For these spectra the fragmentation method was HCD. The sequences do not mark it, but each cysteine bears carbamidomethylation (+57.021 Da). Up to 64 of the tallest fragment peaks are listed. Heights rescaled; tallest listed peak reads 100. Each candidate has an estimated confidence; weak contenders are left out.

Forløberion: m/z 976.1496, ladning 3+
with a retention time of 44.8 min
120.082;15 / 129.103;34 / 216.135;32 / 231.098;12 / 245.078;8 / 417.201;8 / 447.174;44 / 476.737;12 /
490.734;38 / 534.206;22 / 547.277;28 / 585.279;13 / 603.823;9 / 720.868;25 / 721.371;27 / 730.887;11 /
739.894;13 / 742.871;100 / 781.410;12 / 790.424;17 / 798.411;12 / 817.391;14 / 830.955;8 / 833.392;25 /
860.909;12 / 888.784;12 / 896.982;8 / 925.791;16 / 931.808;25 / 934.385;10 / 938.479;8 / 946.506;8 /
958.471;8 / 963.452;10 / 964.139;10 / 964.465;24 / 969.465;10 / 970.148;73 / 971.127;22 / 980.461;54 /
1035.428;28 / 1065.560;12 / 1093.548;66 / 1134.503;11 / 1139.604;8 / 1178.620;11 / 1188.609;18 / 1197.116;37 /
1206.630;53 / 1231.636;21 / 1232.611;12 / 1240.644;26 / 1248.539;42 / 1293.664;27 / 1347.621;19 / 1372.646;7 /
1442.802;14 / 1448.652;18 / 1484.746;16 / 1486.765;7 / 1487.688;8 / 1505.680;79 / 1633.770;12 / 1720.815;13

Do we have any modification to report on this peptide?
Nope.

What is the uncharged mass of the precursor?
(m/z − 1.00728) × 3 = 2925.427 Da.

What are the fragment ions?
447.174: y4 | 534.206: y5 +S | 934.385: y8 +RED | 1035.428: y9 +T | 1134.503: y10 +V | 1248.539: y11 +N | 1347.621: y12 +V | 1448.652: y13 +T | 1505.680: y14 +G | 1633.770: y15 +K | 817.391: y15^2+ | 1720.815: y16 +S | 860.909: y16^2+ | 585.279: b6 | 833.392: b8 +TF | 417.201: b8^2+ | 980.461: b9 +F | 490.734: b9^2+ | 1093.548: b10 +I | 547.277: b10^2+ | 1206.630: b11 +I | 603.823: b11^2+ | 1293.664: b12 +S | 739.894: b14^2+ +KG | 790.424: b15^2+ +T | 896.982: b17^2+ +VN | 946.506: b18^2+ +V | 1139.604: b21^2+ +TRE | 1197.116: b22^2+ +D | 1240.644: b23^2+ +S | 245.078: y2-H2O | 1487.688: y14-H2O | 1188.609: b11-H2O | 730.887: b14-H2O^2+ | 781.410: b15-H2O^2+ | 830.955: b16-H2O^2+ | 1231.636: b23-H2O^2+ | 1065.560: a10 | 970.148: precursor-H2O^3+ | 216.135: int(SK) | 120.082: imm. F

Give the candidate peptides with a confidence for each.
QGARGDTFFIISKGTVNVTREDSPSED
ID confidence: 99%
Other possibilities: none close

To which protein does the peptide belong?
cGMP-dependent protein kinase 1 (PRKG1, Q13976), residues 251 to 277.

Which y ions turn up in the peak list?
y4, y5, y8, y9, y10, y11, y12, y13, y14, y15 and y16.

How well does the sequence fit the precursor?
theoretical_mz=976.1441; error=+5.6 ppm.